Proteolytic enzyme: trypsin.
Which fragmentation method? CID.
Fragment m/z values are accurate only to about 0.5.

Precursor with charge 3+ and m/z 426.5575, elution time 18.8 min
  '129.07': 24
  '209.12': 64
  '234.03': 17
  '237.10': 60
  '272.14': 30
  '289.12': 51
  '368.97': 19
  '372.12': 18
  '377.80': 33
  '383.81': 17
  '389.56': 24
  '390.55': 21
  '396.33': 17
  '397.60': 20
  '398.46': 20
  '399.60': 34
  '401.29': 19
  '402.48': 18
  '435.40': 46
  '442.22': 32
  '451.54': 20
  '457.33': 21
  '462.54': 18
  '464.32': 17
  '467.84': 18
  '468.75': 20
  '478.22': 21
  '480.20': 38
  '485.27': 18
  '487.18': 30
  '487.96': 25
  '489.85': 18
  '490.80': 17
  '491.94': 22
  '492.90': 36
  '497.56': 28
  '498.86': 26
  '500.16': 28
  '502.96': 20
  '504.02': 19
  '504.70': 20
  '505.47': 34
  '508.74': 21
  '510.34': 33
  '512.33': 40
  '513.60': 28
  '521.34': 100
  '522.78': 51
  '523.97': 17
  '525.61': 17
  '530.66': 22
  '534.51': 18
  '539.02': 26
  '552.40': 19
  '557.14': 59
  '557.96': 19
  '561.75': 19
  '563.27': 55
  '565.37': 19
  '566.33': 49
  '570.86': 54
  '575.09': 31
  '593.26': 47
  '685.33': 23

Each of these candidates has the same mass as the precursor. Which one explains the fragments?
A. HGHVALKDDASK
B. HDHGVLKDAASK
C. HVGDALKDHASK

Result: C, HVGDALKDHASK. For the b and y ions, the match counts are 6 for A, 9 for B and 15 for C.

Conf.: 99%
Ion assignments: 129.07 y1-H2O | 209.12 a2 | 234.03 y2 | 237.10 b2 | 399.60 y7^2 | 435.40 y8^2 | 442.22 y4 | 480.20 b5 | 487.18 b9^2 | 492.90 y9^2 | 521.34 y10^2 | 522.78 b10^2 | 557.14 y5 | 557.96 y5 iso1 | 566.33 b11^2 | 570.86 y11^2 | 593.26 b6 | 685.33 y6